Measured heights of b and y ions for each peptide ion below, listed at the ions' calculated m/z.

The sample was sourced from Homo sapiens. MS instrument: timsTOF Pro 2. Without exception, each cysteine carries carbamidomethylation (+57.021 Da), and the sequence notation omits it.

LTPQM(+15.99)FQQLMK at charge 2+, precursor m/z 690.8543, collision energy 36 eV
```text
1267.617 (rel. 359) (y10)
1166.570 (rel. 455) (y9)
941.458 (rel. 685) (y7)
647.354 (rel. 129) (y5)
391.237 (rel. 999) (y3)
278.153 (rel. 746) (y2)
```

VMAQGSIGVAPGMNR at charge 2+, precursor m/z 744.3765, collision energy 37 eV
```text
1257.637 (rel. 222) (y13)
1199.591 (rel. 105) (b13)
1186.600 (rel. 72) (y12)
1058.541 (rel. 477) (y11)
1011.529 (rel. 306) (b11)
1001.520 (rel. 351) (y10)
914.488 (rel. 450) (y9)
914.476 (rel. 375) (b10)
801.404 (rel. 723) (y8)
744.382 (rel. 612) (y7)
744.371 (rel. 486) (b8)
687.349 (rel. 417) (b7)
645.314 (rel. 390) (y6)
574.277 (rel. 642) (y5)
574.265 (rel. 999) (b6)
487.233 (rel. 279) (b5)
477.224 (rel. 234) (y4)
430.212 (rel. 417) (b4)
302.153 (rel. 357) (b3)
```

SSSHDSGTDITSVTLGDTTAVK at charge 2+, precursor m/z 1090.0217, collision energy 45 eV
```text
1274.550 (rel. 868) (b13)
1192.642 (rel. 669) (y12)
1004.562 (rel. 484) (y10)
987.401 (rel. 361) (b10)
905.494 (rel. 607) (y9)
874.317 (rel. 999) (b9)
804.446 (rel. 991) (y8)
691.362 (rel. 915) (y7)
634.341 (rel. 676) (y6)
601.221 (rel. 622) (b6)
519.314 (rel. 815) (y5)
514.189 (rel. 753) (b5)
399.162 (rel. 792) (b4)
```

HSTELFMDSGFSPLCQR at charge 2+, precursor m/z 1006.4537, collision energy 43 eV
```text
1557.719 (rel. 263) (y13)
1339.562 (rel. 347) (b12)
1166.526 (rel. 263) (y10)
1105.462 (rel. 281) (b10)
961.408 (rel. 622) (b8)
907.445 (rel. 658) (y7)
846.381 (rel. 550) (b7)
760.377 (rel. 682) (y6)
715.341 (rel. 580) (b6)
673.345 (rel. 772) (y5)
568.273 (rel. 933) (b5)
455.188 (rel. 437) (b4)
303.178 (rel. 999) (y2)
```

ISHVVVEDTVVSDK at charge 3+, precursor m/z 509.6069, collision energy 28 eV
```text
1079.573 (rel. 128) (b10)
991.494 (rel. 129) (y9)
980.505 (rel. 102) (b9)
892.426 (rel. 174) (y8)
879.457 (rel. 325) (b8)
764.430 (rel. 207) (b7)
763.383 (rel. 453) (y7)
663.849 (rel. 103) (y12^2)
648.356 (rel. 382) (y6)
635.388 (rel. 770) (b6)
547.309 (rel. 377) (y5)
536.319 (rel. 593) (b5)
496.251 (rel. 200) (y9^2)
490.756 (rel. 35) (b9^2)
448.240 (rel. 999) (y4)
440.232 (rel. 187) (b8^2)
437.251 (rel. 159) (b4)
382.719 (rel. 183) (b7^2)
349.172 (rel. 143) (y3)
338.182 (rel. 151) (b3)
318.197 (rel. 193) (b6^2)
268.663 (rel. 189) (b5^2)
262.140 (rel. 133) (y2)
```

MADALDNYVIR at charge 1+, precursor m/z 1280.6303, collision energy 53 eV
```text
1106.519 (rel. 508) (b10)
993.435 (rel. 438) (b9)
963.526 (rel. 434) (y8)
894.366 (rel. 149) (b8)
664.378 (rel. 999) (y5)
617.260 (rel. 438) (b6)
389.149 (rel. 657) (b4)
```

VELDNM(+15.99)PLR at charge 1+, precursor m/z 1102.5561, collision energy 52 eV
```text
928.444 (rel. 754) (b8)
874.445 (rel. 958) (y7)
718.308 (rel. 999) (b6)
646.334 (rel. 497) (y5)
385.256 (rel. 748) (y3)
```

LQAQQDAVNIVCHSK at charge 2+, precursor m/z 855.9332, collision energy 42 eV
```text
1340.663 (rel. 266) (b12)
1270.621 (rel. 594) (y11)
1142.562 (rel. 522) (y10)
1027.535 (rel. 466) (y9)
968.480 (rel. 855) (b9)
956.498 (rel. 239) (y8)
857.430 (rel. 788) (y7)
755.368 (rel. 350) (b7)
743.387 (rel. 905) (y6)
684.331 (rel. 533) (b6)
630.303 (rel. 744) (y5)
569.304 (rel. 666) (b5)
531.234 (rel. 599) (y4)
441.246 (rel. 921) (b4)
313.187 (rel. 999) (b3)
234.145 (rel. 955) (y2)
```